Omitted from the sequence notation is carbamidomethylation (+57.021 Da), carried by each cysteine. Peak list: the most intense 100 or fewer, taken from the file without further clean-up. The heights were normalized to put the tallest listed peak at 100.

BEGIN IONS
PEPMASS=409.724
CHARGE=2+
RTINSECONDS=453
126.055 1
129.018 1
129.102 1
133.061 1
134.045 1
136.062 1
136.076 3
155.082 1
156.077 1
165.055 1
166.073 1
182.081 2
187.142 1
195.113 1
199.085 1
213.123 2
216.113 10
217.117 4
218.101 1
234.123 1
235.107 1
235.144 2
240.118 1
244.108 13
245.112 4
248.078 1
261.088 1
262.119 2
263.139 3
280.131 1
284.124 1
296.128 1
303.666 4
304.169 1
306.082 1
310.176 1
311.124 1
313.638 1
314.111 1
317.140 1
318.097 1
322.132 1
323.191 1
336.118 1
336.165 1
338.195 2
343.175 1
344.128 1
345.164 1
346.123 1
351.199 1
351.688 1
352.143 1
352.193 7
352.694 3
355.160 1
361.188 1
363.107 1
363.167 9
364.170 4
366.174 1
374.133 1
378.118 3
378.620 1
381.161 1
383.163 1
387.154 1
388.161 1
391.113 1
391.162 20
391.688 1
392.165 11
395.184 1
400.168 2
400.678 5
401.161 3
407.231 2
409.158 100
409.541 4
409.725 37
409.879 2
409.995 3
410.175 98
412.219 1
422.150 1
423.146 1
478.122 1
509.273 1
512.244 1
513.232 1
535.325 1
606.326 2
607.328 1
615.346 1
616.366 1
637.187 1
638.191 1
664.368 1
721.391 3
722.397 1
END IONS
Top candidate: PGEKPPPP
Confidence in the match: 98%
PTMs: none; Bond coverage: 7 of 7; Protein: Protein phosphatase 1 regulatory subunit 15A (PPP1R15A, O75807); Protein positions: 514-521; Taxon: Homo sapiens; Observed mass: 817.433 Da; Order not fixed by the main ion series: none
Ions assigned: 213.123 (y2), 310.176 (y3), 407.231 (y4), 535.325 (y5), 664.368 (y6), 721.391 (y7), 155.082 (b2), 284.124 (b3), 412.219 (b4), 509.273 (b5), 606.326 (b6), 303.666 (b6^2), 352.193 (b7^2), 195.113 (y2-H2O), 409.725 (parent^2), 304.169 (b6^2 13C), 352.694 (b7^2 13C), 607.328 (b6 13C), 722.397 (y7 13C)

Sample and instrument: Taxon: Homo sapiens. There was no protease digestion in this experiment. Ion dissociation was performed by HCD.